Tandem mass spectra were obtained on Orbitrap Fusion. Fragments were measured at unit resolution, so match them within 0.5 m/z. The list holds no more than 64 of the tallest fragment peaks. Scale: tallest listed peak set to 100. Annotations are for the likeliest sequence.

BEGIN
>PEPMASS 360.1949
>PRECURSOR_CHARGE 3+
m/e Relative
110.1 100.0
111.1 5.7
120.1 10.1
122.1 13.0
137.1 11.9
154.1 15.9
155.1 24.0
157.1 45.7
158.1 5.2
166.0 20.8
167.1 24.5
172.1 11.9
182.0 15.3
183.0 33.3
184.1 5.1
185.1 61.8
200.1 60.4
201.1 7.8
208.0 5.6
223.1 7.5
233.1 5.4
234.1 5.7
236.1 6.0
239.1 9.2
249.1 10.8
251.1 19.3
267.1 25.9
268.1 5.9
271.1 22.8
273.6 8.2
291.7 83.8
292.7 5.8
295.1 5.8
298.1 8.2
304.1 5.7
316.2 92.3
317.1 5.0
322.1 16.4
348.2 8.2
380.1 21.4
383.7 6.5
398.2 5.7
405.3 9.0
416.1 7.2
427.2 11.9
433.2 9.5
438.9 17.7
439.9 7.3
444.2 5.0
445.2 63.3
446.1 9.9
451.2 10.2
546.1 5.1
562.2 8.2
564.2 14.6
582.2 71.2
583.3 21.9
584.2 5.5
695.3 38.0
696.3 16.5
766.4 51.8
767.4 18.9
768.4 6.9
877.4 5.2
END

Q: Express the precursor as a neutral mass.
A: First m/z − 1.00728, then × 3: 1077.563 Da.

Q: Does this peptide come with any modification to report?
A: Yes: a heavy SILAC label on R9.

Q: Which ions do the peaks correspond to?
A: {"imm(H)": 110.1, "a2": 157.1, "b2-H2O or y1-H2O": 167.1, "y1 or b2": 185.1, "y3 2+": 223.1, "b5 2+": 249.1, "y4 2+": 291.7, "b3-H2O": 295.1, "y2-H2O": 298.1, "y2": 316.2, "y5 2+": 348.2, "y6 2+": 383.7, "y3-H2O": 427.2, "b8-H2O 2+ or y7-H2O 2+": 438.9, "y3": 445.2, "y3 isotope": 446.1, "y4-H2O": 564.2, "y4": 582.2, "y4 isotope": 583.3, "y5": 695.3, "y5 isotope": 696.3, "y6": 766.4, "y6 isotope": 767.4}

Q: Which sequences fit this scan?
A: LAQALHEMR[Label:13C(6)15N(4)]
Probability: 0.99
Other candidates: none close